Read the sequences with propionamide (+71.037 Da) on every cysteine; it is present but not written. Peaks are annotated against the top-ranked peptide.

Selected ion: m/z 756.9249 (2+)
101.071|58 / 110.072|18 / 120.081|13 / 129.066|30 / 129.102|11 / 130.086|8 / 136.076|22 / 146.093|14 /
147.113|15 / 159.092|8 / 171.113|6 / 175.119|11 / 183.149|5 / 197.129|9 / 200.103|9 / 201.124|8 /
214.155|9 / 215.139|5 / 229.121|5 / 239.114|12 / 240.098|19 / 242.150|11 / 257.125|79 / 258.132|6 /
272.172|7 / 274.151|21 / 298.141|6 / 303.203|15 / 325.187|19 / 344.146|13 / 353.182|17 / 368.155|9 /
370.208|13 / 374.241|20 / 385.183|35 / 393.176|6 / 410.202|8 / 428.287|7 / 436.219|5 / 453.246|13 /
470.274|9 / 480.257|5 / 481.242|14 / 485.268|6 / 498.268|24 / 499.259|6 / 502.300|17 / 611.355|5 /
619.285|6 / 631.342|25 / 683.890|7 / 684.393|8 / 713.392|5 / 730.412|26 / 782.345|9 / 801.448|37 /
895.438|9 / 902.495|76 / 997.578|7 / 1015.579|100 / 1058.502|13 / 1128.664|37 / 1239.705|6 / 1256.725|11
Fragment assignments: 147.113: y1 +K | 303.203: y3 +GV | 374.241: y4 +A | 502.300: y5 +Q | 631.342: y6 +E | 730.412: y7 +V | 801.448: y8 +A | 902.495: y9 +T | 1015.579: y10 +L | 1128.664: y11 +I | 1256.725: y12 +Q | 129.066: b2 +GA | 257.125: b3 +Q | 385.183: b4 +Q | 498.268: b5 +I | 611.355: b6 +L | 129.102: y1-H2O | 130.086: y1-NH3 | 485.268: y5-NH3 | 997.578: y10-H2O | 1239.705: y12-NH3 | 683.890: y13-H2O++ | 239.114: b3-H2O | 240.098: b3-NH3 | 368.155: b4-NH3 | 480.257: b5-H2O | 481.242: b5-NH3 | 101.071: a2 | 470.274: a5 | 171.113: internal-AV | 197.129: internal-LT-H2O | 200.103: internal-AQ | 201.124: internal-VE-CO | 214.155: internal-QI-CO | 215.139: internal-LT | 229.121: internal-VE | 242.150: internal-QI | 370.208: internal-QQI | 684.393: y13-H2O++ M+1
Candidate: GAQQILTAVEQAGVK
How sure: 99%
Elemental formula: C65H113N19O22
Monoisotopic mass: 1511.8308 Da
Error: +3.0 ppm
Precursor neutral mass: 1511.835 Da
Residues the ladder does not order: G1-A2, G13-V14

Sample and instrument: The digest was prepared with trypsin. Note that the instrument was Q Exactive.